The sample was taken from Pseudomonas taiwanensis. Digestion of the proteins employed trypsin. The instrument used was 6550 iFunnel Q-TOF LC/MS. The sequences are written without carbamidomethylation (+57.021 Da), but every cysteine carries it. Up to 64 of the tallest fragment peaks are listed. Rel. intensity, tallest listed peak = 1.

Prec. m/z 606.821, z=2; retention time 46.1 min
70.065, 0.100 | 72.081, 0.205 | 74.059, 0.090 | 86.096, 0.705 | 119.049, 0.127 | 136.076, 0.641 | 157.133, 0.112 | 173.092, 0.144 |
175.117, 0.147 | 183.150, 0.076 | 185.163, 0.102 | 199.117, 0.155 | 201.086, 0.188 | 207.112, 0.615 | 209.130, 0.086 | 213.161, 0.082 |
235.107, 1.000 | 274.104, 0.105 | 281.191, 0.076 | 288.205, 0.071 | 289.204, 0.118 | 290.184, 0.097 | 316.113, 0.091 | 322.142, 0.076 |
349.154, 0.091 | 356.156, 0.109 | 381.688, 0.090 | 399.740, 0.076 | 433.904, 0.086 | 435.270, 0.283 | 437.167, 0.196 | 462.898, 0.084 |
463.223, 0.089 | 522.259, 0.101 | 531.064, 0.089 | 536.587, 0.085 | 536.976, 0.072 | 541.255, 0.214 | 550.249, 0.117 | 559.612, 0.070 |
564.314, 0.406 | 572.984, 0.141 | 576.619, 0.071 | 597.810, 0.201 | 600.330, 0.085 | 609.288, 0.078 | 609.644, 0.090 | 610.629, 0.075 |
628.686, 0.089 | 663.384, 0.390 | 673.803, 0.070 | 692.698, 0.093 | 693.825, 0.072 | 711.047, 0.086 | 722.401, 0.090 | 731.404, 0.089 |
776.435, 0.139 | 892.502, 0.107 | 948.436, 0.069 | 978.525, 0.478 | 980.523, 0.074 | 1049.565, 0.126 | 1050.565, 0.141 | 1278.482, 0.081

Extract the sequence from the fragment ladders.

Neutral mass 1211.627 Da (precursor m/z 606.821, 2+).

Beginning at water plus a proton (19.018), read the y ions from the C-terminus:
y1 175.117: +156.099 = R
y2 288.205: +113.088 = L/I
y3 435.270: +147.065 = F
y4 564.314: +129.044 = E
y5 663.384: +99.070 = V
y? 978.525: +315.141 = a gap (could be E + W, in either order)
y? 1049.565: +71.040 = A
The whole peptide (MH+) lies 163.07 above the last y ion, matching Y

b ions, from the N-terminus, starting at a proton (1.007):
b2 235.107: +234.100 = a gap (could be A + Y, or F + S, or H + P, in either order)
b3 322.142: +87.035 = S
b4 437.167: +115.025 = D
b5 550.249: +113.082 = L/I

The match is YASDLVEFIR (calculated mass 1211.619 Da). The steps do not tell L from I, so the letters chosen there are not shown by the ladders.

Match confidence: fairly confident
Marked peaks:
* 175.117 = y1
* 288.205 = y2
* 435.270 = y3
* 564.314 = y4
* 663.384 = y5
* 978.525 = y8
* 1049.565 = y9
* 235.107 = b2
* 322.142 = b3
* 437.167 = b4
* 550.249 = b5
* 207.112 = a2
* 522.259 = a5
* 597.810 = p-H2O++
* 185.163 = LV-CO internal
* 213.161 = LV internal
* 274.104 = ASD internal
* 72.081 = imm V
* 86.096 = imm L/I
* 136.076 = imm Y
* 1050.565 = y9 M+1